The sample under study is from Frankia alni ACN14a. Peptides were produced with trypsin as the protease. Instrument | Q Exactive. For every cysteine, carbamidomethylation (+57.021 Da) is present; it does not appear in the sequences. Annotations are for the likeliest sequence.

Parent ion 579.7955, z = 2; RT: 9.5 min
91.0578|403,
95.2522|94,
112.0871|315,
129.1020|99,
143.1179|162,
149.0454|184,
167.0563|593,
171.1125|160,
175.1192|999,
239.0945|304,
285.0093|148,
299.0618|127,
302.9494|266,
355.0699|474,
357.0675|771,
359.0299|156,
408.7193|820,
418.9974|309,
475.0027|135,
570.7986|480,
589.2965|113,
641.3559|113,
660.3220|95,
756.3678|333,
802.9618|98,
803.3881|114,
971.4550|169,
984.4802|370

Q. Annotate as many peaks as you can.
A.
y1	175.1192
y5	589.2965
y6	660.3220
y7²⁺	408.7193
b2	171.1125
b8	756.3678
b10	984.4802
y9-NH3	971.4550
a2	143.1179
p-H2O²⁺	570.7986
Imm-R-NH3	112.0871

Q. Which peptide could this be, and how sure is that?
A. VAGDRAGEVER, 0.99